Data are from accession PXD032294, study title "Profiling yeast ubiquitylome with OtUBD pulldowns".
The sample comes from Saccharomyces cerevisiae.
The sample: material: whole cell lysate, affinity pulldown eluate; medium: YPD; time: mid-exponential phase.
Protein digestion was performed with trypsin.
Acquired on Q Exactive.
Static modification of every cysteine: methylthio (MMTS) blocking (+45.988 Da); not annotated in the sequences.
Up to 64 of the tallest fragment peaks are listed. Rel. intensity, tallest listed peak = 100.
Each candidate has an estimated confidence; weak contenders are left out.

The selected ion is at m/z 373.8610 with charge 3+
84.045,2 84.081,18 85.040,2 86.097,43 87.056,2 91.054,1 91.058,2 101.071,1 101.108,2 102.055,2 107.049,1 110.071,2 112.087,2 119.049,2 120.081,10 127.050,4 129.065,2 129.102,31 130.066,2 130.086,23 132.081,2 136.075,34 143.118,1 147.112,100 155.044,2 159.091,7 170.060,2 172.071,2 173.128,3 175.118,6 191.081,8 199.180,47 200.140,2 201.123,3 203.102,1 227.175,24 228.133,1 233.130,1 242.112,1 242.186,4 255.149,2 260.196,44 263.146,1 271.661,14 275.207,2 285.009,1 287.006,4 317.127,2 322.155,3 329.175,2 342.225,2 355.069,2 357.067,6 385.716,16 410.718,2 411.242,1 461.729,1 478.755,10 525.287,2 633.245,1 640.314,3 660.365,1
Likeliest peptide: YWLDNPRR - confident
Mods: none | Chemical formula: C51H74N16O13 | Theoretical neutral mass: 1118.5621 Da | Share of listed intensity explained: 28% | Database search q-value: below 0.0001 | Protein match: DNA primase small subunit (PRI1, P10363) | Residues: 261-268 | Neutral mass: 1118.561 Da | Residues whose order the peaks leave open: N5-R7
Peak labels:
84.045,2(n/a) 84.081,18(n/a) 85.040,2(n/a) 86.097,43(immonium L/I) 87.056,2(immonium N) 91.054,1(n/a) 91.058,2(n/a) 101.071,1(n/a) 101.108,2(n/a) 102.055,2(n/a) 107.049,1(n/a) 110.071,2(n/a) 112.087,2(immonium R-NH3) 119.049,2(n/a) 120.081,10(n/a) 127.050,4(n/a) 129.065,2(n/a) 129.102,31(n/a) 130.066,2(n/a) 130.086,23(n/a) 132.081,2(n/a) 136.075,34(immonium Y) 143.118,1(n/a) 147.112,100(n/a) 155.044,2(n/a) 159.091,7(immonium W) 170.060,2(n/a) 172.071,2(n/a) 173.128,3(n/a) 175.118,6(y1) 191.081,8(n/a) 199.180,47(n/a) 200.140,2(n/a) 201.123,3(n/a) 203.102,1(n/a) 227.175,24(n/a) 228.133,1(n/a) 233.130,1(n/a) 242.112,1(n/a) 242.186,4(n/a) 255.149,2(n/a) 260.196,44(n/a) 263.146,1(y4-NH3²⁺) 271.661,14(y4²⁺) 275.207,2(n/a) 285.009,1(n/a) 287.006,4(n/a) 317.127,2(n/a) 322.155,3(a2) 329.175,2(y5²⁺) 342.225,2(n/a) 355.069,2(n/a) 357.067,6(n/a) 385.716,16(y6²⁺) 410.718,2(n/a) 411.242,1(y3-NH3) 461.729,1(n/a) 478.755,10(y7²⁺) 525.287,2(y4-NH3) 633.245,1(n/a) 640.314,3(y5-NH3) 660.365,1(n/a)